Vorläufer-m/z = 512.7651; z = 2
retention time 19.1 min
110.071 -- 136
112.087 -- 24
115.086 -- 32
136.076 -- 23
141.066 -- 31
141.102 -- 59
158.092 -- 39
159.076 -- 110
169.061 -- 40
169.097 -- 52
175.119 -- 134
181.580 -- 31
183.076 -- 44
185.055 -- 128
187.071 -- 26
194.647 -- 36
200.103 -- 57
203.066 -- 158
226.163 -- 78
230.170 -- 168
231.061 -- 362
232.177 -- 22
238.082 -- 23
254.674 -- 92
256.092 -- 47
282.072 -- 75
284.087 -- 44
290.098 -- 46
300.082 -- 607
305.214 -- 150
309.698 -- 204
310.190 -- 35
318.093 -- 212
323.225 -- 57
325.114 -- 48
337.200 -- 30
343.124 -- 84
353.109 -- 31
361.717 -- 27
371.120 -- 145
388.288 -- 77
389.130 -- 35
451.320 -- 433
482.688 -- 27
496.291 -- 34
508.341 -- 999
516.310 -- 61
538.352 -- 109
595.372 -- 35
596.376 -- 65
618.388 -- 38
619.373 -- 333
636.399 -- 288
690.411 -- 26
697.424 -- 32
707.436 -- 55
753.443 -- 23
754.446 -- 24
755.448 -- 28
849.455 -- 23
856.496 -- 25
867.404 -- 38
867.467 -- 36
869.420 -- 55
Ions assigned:
int. SA-H2O: 141.066
int. SA: 159.076
int. AQ: 200.103
a2: 203.066
b2: 231.061
a3: 290.098
b3-H2O: 300.082
cleaved tag: 305.214
b3: 318.093
b4-H2O: 371.120
b4: 389.130
y1: 451.320
y2: 508.341
y3-H2O: 618.388
y3-NH3: 619.373
y3: 636.399
y4-NH3: 690.411
y4: 707.436
What it could be:
* DDSAQGK(tmtpro), probability 98%
Molecular formula: C35[13C]7H70N10[15N]2O17 | Calculated monoisotopic mass: 1023.5157 Da | Precursor error: -0.1 ppm | Species: Mus musculus | Observed mass: 1023.516 Da | Order not shown by the fragments: none

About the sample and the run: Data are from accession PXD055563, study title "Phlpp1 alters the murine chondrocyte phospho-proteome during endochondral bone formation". Origin (species): Mus musculus. Recorded for this sample: material: chondrocytes; extract: total protein (unenriched); fraction: 05. The proteins had been digested by trypsin. Acquisition was done on Orbitrap Fusion Lumos.